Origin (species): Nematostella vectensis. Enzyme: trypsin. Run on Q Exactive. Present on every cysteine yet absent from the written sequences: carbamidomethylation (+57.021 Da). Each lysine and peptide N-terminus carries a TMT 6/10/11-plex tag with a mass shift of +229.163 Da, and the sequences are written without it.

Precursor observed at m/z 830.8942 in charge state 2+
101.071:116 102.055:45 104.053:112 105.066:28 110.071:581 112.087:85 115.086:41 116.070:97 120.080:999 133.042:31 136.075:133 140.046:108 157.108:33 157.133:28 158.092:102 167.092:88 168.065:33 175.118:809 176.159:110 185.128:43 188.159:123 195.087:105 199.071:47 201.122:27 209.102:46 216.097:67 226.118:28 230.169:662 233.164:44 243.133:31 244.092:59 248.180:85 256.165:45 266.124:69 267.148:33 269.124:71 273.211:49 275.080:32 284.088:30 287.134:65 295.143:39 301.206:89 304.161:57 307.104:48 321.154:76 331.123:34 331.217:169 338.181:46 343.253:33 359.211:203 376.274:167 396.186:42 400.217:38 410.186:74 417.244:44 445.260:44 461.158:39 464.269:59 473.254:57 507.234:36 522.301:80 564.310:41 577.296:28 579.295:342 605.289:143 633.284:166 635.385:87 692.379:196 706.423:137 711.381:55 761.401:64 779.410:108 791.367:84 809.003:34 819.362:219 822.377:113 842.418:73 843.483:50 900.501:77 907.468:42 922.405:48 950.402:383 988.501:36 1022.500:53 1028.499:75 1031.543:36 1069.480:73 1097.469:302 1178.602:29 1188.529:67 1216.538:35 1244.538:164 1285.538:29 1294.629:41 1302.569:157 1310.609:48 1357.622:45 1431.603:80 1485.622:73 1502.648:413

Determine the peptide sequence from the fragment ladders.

Precursor m/z 830.8942 at 2+ works out to 1659.774 Da neutral mass.

From a start of water plus a proton (19.018), the y ions read from the C-terminal end:
y1 175.118: +156.100 = R
y2 304.161: +129.043 = E
y3 417.244: +113.083 = L/I
y4 564.310: +147.066 = F
y5 711.381: +147.071 = F
y6 842.418: +131.037 = M
y7 1028.499: +186.081 = W
y8 1188.529: +160.030 = C(+57.02)
y9 1302.569: +114.040 = N
From the last y ion to the intact peptide (MH+): 358.21 = E with the terminal +229.16

b ions, from the N-terminus, starting at a proton (1.007):
b1 359.211: +358.204 = E with the terminal +229.16
b2 473.254: +114.043 = N
b3 633.284: +160.030 = C(+57.02)
b4 819.362: +186.078 = W
b5 950.402: +131.040 = M
b6 1097.469: +147.067 = F
b7 1244.538: +147.069 = F
b8 1357.622: +113.084 = L/I
MH+ less water exceeds the last b ion by 285.15, corresponding to a gap that fits E + R, or V + W (order open)

Calculated mass 1659.774 Da; matched peptide ENCWMFFIER. The mass differences alone cannot distinguish L from I.

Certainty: very strong, 99%
What each peak is:
| m/z | ion |
|---|---|
| 120.080 | imm F |
| 175.118 | y1 |
| 230.169 | tag ion |
| 950.402 | b5 |
| 1097.469 | b6 |
| 819.362 | b4 |
| 359.211 | b1 |
| 331.217 | a1 |
| 633.284 | b3 |
| 1244.538 | b7 |
| 1302.569 | y9 |
| 605.289 | a3 |
| 822.377 | precursor-NH3 2+ |
| 104.053 | imm M |
| 158.092 | y1-NH3 |
| 112.087 | imm R-NH3 |
| 791.367 | a4 |
| 1028.499 | y7 |
| 1069.480 | a6 |
| 842.418 | y6 |
| 1188.529 | y8 |
| 287.134 | y2-NH3 |
| 473.254 | b2 |
| 304.161 | y2 |
| 711.381 | y5 |
| 922.405 | a5 |
| 1357.622 | b8 |
| 102.055 | imm E |
| 445.260 | a2 |
| 417.244 | y3 |
| 564.310 | y4 |
| 295.143 | FF internal |
| 461.158 | NCW internal |
| 400.217 | y3-NH3 |
| 1216.538 | a7 |
| 157.108 | y1-H2O |
| 267.148 | FF-CO internal |
| 275.080 | NC internal |
| 243.133 | IE internal |
| 133.042 | imm C(cam) |
| 1285.538 | y9-NH3 |